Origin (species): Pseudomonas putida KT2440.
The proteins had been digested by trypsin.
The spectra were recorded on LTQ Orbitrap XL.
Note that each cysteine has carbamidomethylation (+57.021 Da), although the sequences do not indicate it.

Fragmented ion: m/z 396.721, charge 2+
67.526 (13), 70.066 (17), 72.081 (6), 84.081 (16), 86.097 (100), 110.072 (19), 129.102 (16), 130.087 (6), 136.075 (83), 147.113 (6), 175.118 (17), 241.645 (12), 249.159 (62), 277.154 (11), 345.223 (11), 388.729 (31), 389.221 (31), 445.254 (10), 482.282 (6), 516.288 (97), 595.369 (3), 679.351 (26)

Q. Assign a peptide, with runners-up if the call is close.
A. {"LYAQAAR": 0.98}

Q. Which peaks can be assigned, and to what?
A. 175.12 [y1], 445.25 [y4], 516.29 [y5], 679.35 [y6], 277.15 [b2], 249.16 [a2], 86.10 [L/I immonium], 136.08 [Y immonium]

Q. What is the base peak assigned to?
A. At m/z 86.097: L/I immonium, corresponding to the immonium ion of leucine or isoleucine.

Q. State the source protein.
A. NADH-dependent flavin oxidoreductase, Oye family (PP_2486, Q88K07), residues 164 to 170.

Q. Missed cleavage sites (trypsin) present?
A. Zero missed sites.